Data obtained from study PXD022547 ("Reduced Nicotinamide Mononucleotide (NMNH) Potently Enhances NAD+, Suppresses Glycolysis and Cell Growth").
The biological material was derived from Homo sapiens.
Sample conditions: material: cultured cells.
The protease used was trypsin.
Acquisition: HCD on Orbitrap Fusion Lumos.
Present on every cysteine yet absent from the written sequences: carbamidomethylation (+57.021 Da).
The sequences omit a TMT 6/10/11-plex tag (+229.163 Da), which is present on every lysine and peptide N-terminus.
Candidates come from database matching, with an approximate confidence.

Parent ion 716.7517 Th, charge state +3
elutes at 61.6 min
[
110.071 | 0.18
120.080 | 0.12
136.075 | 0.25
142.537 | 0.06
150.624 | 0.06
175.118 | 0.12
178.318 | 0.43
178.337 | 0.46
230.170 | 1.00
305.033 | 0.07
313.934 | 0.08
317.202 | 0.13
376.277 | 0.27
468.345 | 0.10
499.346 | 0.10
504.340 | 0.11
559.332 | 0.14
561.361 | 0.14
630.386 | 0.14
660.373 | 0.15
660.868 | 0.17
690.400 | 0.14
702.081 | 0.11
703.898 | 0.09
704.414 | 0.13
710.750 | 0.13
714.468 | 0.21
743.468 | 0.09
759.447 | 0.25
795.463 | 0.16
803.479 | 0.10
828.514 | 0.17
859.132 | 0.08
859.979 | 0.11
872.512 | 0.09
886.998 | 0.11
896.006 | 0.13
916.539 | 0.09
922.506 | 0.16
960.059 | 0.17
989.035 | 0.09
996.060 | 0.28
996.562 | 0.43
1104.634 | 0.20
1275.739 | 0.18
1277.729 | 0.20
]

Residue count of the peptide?
Residue count: 14.

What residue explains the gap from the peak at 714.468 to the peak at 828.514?
Difference 114.046, in line with asparagine (N) (residue mass 114.043).

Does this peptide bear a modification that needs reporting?
No.

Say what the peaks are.
136.075 (immonium Y), 230.170 (whole tag), 317.202 (b1), 376.277 (y1), 504.340 (y2), 559.332 (b3), 660.373 (b4), 660.868 (b9^2+), 710.750 (precursor-H2O^3+), 714.468 (y4), 759.447 (b5), 795.463 (y11^2+), 828.514 (y5), 859.979 (y12^2+), 886.998 (b13^2+), 916.539 (y13^2+), 922.506 (b6)

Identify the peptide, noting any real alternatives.
SLETVYLERNPLQK
Probability: 0.99
Runners-up: -
Probably mixed in: VMGLIEGQK (2+), giving 630.386 (b4), 690.400 (y4), 743.468 (b5), 803.479 (y5), 872.512 (b6), 1104.634 (y8)